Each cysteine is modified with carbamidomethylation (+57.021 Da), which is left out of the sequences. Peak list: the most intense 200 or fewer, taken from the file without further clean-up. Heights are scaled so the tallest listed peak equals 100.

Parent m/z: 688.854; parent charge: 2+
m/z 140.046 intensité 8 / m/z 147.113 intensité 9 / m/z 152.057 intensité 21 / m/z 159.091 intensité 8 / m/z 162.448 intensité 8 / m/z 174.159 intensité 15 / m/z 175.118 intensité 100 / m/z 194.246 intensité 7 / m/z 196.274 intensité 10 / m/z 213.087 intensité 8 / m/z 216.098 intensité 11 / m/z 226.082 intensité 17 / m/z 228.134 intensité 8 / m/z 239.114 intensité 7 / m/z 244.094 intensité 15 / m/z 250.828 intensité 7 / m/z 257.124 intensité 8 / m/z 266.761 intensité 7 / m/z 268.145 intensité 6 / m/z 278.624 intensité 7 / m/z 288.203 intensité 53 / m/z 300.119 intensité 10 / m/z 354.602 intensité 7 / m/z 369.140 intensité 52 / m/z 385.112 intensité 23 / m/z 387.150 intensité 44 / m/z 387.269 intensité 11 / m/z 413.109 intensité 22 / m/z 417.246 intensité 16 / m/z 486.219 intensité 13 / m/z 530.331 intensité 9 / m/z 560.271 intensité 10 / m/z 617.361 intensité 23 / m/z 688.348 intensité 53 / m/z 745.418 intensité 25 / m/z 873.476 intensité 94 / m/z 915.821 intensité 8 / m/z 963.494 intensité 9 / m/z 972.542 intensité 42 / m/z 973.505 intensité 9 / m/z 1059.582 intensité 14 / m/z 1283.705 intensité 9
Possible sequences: {"(ac)-TSSSVQQSIEIR": "very high, 99%"}
Molecular formula: C56H97N17O23 | Monoisotopic mass: 1375.6943 Da | Intensity explained: 57% | Bond coverage: 9 of 11 | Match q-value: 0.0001 | From protein: 40S ribosomal protein S20 (C25D7.16, A8WHY4) | Residues whose order the peaks leave open: T1-S3
Fragment ions: 175.118 y1 | 213.087 b2-H2O | 216.098 QS internal | 228.134 VQ internal | 257.124 QQ internal | 288.203 y2 | 300.119 b3-H2O | 387.150 b4-H2O | 417.246 y3 | 486.219 b5-H2O | 530.331 y4 | 617.361 y5 | 745.418 y6 | 873.476 y7 | 972.542 y8 | 1059.582 y9

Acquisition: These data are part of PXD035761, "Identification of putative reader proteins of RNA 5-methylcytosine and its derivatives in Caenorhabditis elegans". Species of origin: Caenorhabditis elegans. Recorded for this sample: material: whole worm lysate, RNA bait pulldown; time: gravid adult; medium: NGM plates with E. coli HB101. Digested with trypsin. Spectra were acquired on Q Exactive. Peaks come from MaxQuant's processed lists, in which most multiply charged fragments are given as 1+.